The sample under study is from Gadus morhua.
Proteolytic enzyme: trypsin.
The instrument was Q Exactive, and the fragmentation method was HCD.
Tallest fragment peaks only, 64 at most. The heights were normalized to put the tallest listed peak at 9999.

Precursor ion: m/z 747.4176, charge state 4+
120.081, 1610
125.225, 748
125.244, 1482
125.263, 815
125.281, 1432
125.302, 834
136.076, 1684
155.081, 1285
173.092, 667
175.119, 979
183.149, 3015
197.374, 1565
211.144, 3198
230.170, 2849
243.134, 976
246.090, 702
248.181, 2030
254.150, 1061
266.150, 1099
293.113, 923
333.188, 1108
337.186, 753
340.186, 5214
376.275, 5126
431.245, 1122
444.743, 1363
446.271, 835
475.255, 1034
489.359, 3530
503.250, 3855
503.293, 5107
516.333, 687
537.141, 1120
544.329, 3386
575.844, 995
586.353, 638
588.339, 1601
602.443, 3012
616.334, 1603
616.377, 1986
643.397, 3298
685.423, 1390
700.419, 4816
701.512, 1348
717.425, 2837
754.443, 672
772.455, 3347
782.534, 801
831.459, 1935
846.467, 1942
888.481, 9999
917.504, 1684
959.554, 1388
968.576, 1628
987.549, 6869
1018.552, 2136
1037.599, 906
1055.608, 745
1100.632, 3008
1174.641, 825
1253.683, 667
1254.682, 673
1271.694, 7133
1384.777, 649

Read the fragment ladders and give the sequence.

Neutral precursor mass: 2985.641 Da, from m/z 747.4176 at charge 4+.

y fragments, read from the C-terminus, starting with one water and one proton (19.018):
y1 175.119: +156.101 = R
y3 333.188: +158.069 = a gap that fits A + S, or G + T (order open)
y4 446.271: +113.083 = L/I
y5 503.293: +57.022 = G
y6 616.377: +113.084 = L/I
y7 717.425: +101.048 = T
y8 846.467: +129.042 = E
y9 917.504: +71.037 = A
y10 1018.552: +101.048 = T
y? 1174.641: +156.089 = a gap that fits R, or G + V (order open)
y? 1271.694: +97.053 = P
y? 1384.777: +113.083 = L/I
The last y ion falls 1601.87 short of MH+, which corresponds to a stretch that the mass alone does not identify

Reading the b ions from the N-terminus, with a proton (1.007) as the start:
b2 431.245: +430.238 = a gap that fits N + S, after taking off the terminal +229.16 (order open)
b3 544.329: +113.084 = L/I
b4 643.397: +99.068 = V
b5 700.419: +57.022 = G
b6 831.459: +131.040 = M
b7 888.481: +57.022 = G
b8 987.549: +99.068 = V
b9 1100.632: +113.083 = L/I

From b 1100.632, y 1384.777 and the neutral mass: 502.25 = a stretch that the mass alone does not identify

From these steps alone: [430.238 Da]LVGMGVL[502.25 Da]LP[156.089 Da]TAETLGL[158.069 Da]R. I and L are not distinguished.

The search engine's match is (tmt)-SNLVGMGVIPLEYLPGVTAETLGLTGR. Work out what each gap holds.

430.238: (tmt)-SN, 430.238 by calculation
502.25: PLEY, 502.243 by calculation
156.089: GV, 156.090 by calculation
158.069: TG, 158.069 by calculation
The whole peptide comes to 2985.641 Da, against 2985.641 measured.

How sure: 0.99
Fragment ions: b(7) 888.481, y(13) 1271.694, b(8) 987.549, internal-PLE 340.186, y(5) 503.293, b(5) 700.419, internal-PLEY 503.250, b(3) 544.329, b(4) 643.397, internal-IP 211.144, internal-IP-CO 183.149, b(9) 1100.632, whole tag 230.170, y(7) 717.425, y(10) 1018.552, y(6) 616.377, y(8) 846.467, b(6) 831.459, imm Y 136.076, y(9) 917.504, internal-PLEYL 616.334, a(8) 959.554, internal-PG 155.081, b(2) 431.245, y(3) 333.188, internal-PGV 254.150, y(1) 175.119, internal-LE 243.134, internal-EY 293.113, y(4) 446.271, y(12) 1174.641, internal-GMG 246.090, a(3) 516.333, y(13)-H2O iso1 1254.682, internal-TA 173.092, y(13)-H2O 1253.683, y(14) 1384.777